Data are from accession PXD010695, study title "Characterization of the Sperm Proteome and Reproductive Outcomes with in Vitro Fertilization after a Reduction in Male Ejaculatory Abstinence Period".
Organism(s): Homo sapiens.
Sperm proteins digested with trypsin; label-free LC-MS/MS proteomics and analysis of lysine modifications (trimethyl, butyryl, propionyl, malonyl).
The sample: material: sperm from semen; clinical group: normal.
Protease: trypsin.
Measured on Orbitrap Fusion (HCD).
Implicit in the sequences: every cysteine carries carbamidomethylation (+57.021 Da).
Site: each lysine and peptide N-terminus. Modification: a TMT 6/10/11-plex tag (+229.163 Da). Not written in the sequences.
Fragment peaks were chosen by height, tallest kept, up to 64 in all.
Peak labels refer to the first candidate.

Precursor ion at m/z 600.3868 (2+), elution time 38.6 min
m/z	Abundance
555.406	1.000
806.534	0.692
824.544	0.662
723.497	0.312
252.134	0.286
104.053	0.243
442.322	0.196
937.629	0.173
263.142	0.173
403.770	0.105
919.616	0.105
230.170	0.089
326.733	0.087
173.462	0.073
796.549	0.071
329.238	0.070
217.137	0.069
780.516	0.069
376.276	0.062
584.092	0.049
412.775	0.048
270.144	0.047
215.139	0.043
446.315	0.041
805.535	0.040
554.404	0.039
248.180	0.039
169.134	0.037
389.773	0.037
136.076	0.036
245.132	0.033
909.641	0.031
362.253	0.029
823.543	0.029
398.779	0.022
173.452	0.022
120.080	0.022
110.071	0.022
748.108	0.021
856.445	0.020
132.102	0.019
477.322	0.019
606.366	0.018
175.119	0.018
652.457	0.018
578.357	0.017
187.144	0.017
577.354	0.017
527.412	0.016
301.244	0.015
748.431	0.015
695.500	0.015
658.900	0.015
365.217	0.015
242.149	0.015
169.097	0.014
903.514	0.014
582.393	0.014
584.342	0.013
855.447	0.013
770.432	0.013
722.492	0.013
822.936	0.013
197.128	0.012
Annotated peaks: 132.102 (y1 +L), 263.142 (y2 +M), 329.238 (b1 +V), 442.322 (b2 +L), 555.406 (b3 +L), 652.457 (b4 +P), 723.497 (b5 +A), 824.544 (b6 +T), 937.629 (b7 +L), 245.132 (y2-H2O), 806.534 (b6-H2O), 919.616 (b7-H2O), 301.244 (a1), 527.412 (a3), 695.500 (a5), 796.549 (a6), 169.097 (int PA), 187.144 (int TL-CO), 197.128 (int TL-H2O), 215.139 (int TL), 252.134 (int PAT-H2O), 270.144 (int PAT), 104.053 (imm. M), 230.170 (cleaved tag)
Plausible peptides:
#1 VLLPATLML (0.99)
Mods: only the fixed ones
Molecular formula: C54[13C]4H103N10[15N]O13S
Precursor error: +2.4 ppm
From protein: Nuclear pore membrane glycoprotein 210-like (NUP210L, Q5VU65)
Protein positions: 1607-1615
Organism: Homo sapiens
Measured neutral mass: 1198.759 Da
Stretches of unproven order: none